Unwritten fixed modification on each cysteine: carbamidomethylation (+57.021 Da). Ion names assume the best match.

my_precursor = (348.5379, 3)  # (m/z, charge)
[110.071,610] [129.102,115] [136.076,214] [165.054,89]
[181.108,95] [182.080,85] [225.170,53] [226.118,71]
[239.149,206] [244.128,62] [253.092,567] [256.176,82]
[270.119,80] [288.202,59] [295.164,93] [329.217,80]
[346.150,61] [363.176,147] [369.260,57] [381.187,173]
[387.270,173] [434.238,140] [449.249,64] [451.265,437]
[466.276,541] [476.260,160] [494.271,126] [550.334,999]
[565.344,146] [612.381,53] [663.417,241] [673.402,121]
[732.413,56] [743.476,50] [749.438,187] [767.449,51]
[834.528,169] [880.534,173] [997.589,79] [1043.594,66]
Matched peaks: Imm-H 110.07; Imm-Y 136.08; y1 182.08; int DK 244.13; b2 253.09; int VR 256.18; y2 295.16; b3-H2O 363.18; int LVR 369.26; b3 381.19; y3-NH3 434.24; y3 451.27; a4 466.28; b4-H2O 476.26; b4 494.27; y4 550.33; y5 663.42; b6-NH3 732.41; b6 749.44; parent 1043.59
Call: HDKLVRLY
Probability: 99%
Modifications: none
Elemental formula: C48H78N14O12
Theoretical neutral mass: 1042.5924 Da
Intensity explained: 72%
Backbone bonds with an ion: 6 of 7
Protein match: Tyrosine-protein kinase Lyn (LYN, P07948)
Location: 299-306
Measured neutral mass: 1042.592 Da

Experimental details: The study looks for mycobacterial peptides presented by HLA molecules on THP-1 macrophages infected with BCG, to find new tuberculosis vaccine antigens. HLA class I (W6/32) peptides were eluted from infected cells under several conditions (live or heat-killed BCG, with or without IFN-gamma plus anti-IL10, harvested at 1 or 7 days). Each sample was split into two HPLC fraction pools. Sample conditions: organism: Homo sapiens infected with Mycobacterium bovis BCG; strain: THP-1; material: macrophage-like cells (PMA-differentiated); treatment: infection with BCG-GFP; extract: HLA class I-bound peptides (W6/32 immunoprecipitation); fraction: pooled odd HPLC fractions. The peptides were measured without protease digestion. MS/MS acquired on Orbitrap Fusion Lumos.